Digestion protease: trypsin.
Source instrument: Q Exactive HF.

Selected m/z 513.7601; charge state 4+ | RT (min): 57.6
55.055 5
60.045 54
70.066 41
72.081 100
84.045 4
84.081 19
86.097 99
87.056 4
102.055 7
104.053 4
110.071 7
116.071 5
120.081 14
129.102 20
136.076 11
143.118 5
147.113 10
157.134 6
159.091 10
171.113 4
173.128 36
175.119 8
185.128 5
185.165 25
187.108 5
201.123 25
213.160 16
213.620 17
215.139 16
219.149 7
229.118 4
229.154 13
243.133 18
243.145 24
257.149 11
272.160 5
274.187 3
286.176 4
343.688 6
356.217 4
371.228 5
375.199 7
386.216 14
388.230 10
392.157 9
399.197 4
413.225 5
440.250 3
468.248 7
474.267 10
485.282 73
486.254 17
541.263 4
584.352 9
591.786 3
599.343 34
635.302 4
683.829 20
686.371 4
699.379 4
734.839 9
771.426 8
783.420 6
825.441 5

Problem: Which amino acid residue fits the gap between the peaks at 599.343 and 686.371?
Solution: Observed difference: 87.028. Matching residue: serine (S). Residue mass: 87.032.

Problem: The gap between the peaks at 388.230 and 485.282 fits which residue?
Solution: Taking the difference yields 97.052, in agreement with proline (P), residue mass 97.053.

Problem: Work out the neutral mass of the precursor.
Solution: Result 2051.011 Da; calc: (m/z − 1.00728) × 4.

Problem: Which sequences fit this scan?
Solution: KLEDISPSTHNMDVPNVR 99%

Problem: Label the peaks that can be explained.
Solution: 60.045 = S immonium, 70.066 = P immonium, 72.081 = V immonium, 84.045 = E-H2O immonium, 84.081 = K-NH3 immonium, 86.097 = L/I immonium, 87.056 = N immonium, 102.055 = E immonium, 104.053 = M immonium, 110.071 = H immonium, 173.128 = IS-CO internal, 175.119 = y1, 201.123 = IS internal, 215.139 = LE-CO internal, 229.118 = DI internal, 243.133 = LE internal, 243.145 = y4²⁺, 274.187 = y2, 343.688 = b6²⁺, 371.228 = b3, 388.230 = y3, 468.248 = b4-H2O, 485.282 = y4, 486.254 = b4, 541.263 = y9²⁺, 584.352 = y5, 591.786 = y10²⁺, 599.343 = b5, 635.302 = y11²⁺, 683.829 = y12²⁺, 686.371 = b6, 699.379 = y6, 734.839 = b13²⁺, 783.420 = b7